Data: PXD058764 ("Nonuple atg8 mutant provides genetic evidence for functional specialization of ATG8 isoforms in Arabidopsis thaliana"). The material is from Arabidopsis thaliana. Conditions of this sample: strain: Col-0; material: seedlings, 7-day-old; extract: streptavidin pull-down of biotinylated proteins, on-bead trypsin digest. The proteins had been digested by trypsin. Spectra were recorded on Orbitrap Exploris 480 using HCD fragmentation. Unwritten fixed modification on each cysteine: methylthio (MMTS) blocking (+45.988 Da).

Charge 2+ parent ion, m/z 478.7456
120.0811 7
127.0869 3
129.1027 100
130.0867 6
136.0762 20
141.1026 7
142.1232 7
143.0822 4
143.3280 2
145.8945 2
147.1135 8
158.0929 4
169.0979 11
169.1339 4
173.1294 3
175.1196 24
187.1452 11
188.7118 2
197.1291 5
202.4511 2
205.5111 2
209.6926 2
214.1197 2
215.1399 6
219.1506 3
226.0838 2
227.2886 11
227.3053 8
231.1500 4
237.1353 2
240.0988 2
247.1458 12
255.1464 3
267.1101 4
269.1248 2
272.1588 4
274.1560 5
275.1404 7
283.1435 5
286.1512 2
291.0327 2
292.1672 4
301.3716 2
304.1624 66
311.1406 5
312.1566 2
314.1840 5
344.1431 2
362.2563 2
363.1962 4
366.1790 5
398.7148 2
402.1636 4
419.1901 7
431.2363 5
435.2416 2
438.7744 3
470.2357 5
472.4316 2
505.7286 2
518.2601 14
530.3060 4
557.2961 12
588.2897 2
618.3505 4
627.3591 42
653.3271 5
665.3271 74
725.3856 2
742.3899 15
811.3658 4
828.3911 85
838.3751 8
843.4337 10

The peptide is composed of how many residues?
Length: 7 residues.

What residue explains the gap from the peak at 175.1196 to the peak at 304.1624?
The gap equals 129.0428 and corresponds to glutamate (E), which has a residue mass of 129.0426.

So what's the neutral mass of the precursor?
In daltons, 955.477, from (m/z − 1.00728) × 2.

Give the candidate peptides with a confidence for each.
1. KYFVDER (0.99)

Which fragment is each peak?
imm. F = 120.0811, imm. Y = 136.0762, y1-NH3 = 158.0929, y1 = 175.1196, internal-FV-CO = 219.1506, internal-FV = 247.1458, b2-H2O = 274.1560, b2-NH3 = 275.1404, internal-YF-CO = 283.1435, y2-H2O = 286.1512, b2 = 292.1672, y2 = 304.1624, internal-YF = 311.1406, y3-NH3 = 402.1636, y3 = 419.1901, precursor-NH3 2+ = 470.2357, y4 = 518.2601, b5 = 653.3271, y5 = 665.3271, y6-NH3 = 811.3658, y6 = 828.3911